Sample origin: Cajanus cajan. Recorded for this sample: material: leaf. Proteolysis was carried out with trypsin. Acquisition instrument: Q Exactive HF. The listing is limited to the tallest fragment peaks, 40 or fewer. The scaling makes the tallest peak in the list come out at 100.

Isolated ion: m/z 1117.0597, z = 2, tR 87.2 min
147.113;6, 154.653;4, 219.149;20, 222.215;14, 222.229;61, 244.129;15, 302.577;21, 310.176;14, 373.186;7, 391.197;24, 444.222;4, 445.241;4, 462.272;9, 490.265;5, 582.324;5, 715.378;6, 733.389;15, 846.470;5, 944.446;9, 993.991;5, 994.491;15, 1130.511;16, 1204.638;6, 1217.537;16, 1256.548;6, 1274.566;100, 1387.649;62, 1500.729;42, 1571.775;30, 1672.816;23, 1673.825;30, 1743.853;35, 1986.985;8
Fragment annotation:
147.113 y1
310.176 y2
944.446 y7
1130.511 y9
1217.537 y10
1274.566 y11
1387.649 y12
1500.729 y13
1571.775 y14
1672.816 y15
1743.853 y16
1986.985 y19
993.991 y19(2+)
391.197 b4
490.265 b5
733.389 b8
846.470 b9
1256.548 y11-H2O
373.186 b4-H2O
715.378 b8-H2O
219.149 a2
462.272 a5
244.129 int(VSG)
1673.825 y15 13C
Candidate: FVSGVATALLGSGEFSRDEYK
Match confidence: 0.99
Alternatives: n/a
Molecular formula: C100H153N25O33
Calculated monoisotopic mass: 2232.1063 Da
Explained intensity: 79%
Protein's organism: Cajanus cajan
Residues whose order the peaks leave open: F1-V2, S3-G4, G13-E14, F15-E19